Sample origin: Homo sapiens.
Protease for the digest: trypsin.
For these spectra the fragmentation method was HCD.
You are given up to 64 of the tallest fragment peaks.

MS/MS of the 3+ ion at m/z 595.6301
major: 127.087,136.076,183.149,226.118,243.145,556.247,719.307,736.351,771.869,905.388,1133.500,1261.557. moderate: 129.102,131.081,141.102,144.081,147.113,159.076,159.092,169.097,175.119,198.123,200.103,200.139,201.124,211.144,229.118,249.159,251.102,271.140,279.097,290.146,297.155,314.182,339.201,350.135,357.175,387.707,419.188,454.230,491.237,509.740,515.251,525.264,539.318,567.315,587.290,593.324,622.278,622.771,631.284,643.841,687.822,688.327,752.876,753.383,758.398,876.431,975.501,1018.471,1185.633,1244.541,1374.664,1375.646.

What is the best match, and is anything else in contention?
[Carbamyl]-AKAPIQDIWYHEDR
Estimated confidence: almost certain, 99%
Other possibilities: none close

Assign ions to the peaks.
immonium Y: 136.076
internal AP-CO: 141.102
immonium W: 159.092
internal AP: 169.097
y1: 175.119
internal PI-CO: 183.149
internal KA: 200.139
internal DI-CO: 201.124
internal PI: 211.144
b2-NH3: 226.118
internal DI: 229.118
b2: 243.145
y2: 290.146
b3-NH3: 297.155
b3: 314.182
internal PIQ: 339.201
internal IQD: 357.175
y3: 419.188
internal PIQD: 454.230
y11(3+): 491.237
y7(2+): 509.740
y4: 556.247
internal PIQDI: 567.315
y9-H2O(2+): 622.278
y9-NH3(2+): 622.771
y9(2+): 631.284
y10(2+): 687.822
y10(2+)+i: 688.327
y5: 719.307
y11(2+): 736.351
y12(2+): 771.869
y6: 905.388
y7: 1018.471
y8: 1133.500
y9-NH3: 1244.541
y9: 1261.557